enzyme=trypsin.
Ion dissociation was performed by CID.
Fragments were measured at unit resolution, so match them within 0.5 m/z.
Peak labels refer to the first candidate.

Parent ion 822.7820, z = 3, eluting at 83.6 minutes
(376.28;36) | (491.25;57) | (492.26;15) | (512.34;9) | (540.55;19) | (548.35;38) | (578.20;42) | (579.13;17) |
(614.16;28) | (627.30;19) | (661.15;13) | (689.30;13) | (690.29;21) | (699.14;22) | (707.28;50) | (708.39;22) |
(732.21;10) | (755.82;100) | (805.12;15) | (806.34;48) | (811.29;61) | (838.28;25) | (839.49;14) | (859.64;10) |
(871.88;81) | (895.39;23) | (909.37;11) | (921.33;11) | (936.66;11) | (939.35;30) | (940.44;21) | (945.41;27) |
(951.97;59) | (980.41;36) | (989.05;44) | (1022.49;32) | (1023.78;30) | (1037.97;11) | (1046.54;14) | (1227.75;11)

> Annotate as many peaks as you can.
871.88 (y14^2), 491.25 (y2), 707.28 (y4), 578.20 (y3), 376.28 (y1), 1022.49 (b8), 939.35 (y6), 614.16 (b10^2), 945.41 (b16^2), 838.28 (y5), 708.39 (y4 iso1), 690.29 (y4-NH3), 940.44 (y6 iso1), 540.55 (b9^2), 627.30 (b4), 579.13 (y3 iso1), 492.26 (y2 iso1), 689.30 (y4-H2O), 921.33 (y6-H2O), 909.37 (b7)

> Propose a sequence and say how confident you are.
(+229.16)-LGINPANIGFSTLTMESDK(+229.16) (confidence 99%)

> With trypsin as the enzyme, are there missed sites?
No.